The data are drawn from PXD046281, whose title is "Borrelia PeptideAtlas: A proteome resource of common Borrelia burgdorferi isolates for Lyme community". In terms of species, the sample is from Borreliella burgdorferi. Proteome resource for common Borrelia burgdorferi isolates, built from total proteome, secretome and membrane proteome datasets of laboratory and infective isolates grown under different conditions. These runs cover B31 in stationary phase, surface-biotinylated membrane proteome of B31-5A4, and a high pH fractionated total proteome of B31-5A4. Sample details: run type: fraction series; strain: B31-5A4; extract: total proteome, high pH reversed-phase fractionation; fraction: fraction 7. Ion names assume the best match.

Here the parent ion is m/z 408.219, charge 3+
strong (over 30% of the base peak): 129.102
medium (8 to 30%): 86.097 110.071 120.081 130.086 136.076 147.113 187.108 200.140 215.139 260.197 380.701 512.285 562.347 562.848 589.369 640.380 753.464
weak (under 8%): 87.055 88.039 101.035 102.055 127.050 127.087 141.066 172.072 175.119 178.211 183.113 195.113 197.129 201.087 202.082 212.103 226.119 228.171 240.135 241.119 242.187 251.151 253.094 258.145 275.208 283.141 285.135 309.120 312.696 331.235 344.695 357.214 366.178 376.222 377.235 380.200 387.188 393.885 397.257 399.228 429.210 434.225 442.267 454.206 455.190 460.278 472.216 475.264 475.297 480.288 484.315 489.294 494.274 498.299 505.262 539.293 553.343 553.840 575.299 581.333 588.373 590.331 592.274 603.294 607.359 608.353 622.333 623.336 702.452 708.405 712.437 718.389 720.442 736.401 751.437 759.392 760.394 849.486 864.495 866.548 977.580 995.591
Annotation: 129.102 is y1-H2O, 147.113 is y1, 86.097 is imm(L/I), 130.086 is y1-NH3, 136.076 is imm(Y), 260.197 is y2, 460.278 is y4, 102.055 is imm(E), 442.267 is y4-H2O, 376.222 is y6^2+, 331.235 is y3, 242.187 is y2-H2O, 588.373 is y5, 751.437 is y6
Likeliest peptide: [Acetyl]-GN[Deamidated]KEYKEALK
Conf.: uncertain
Could also be: [Acetyl]-GNKEYKEALK picked at isotope +1, outside chance
The extra dalton could be deamidation or an isotope peak.
Measured neutral mass: 1221.635 Da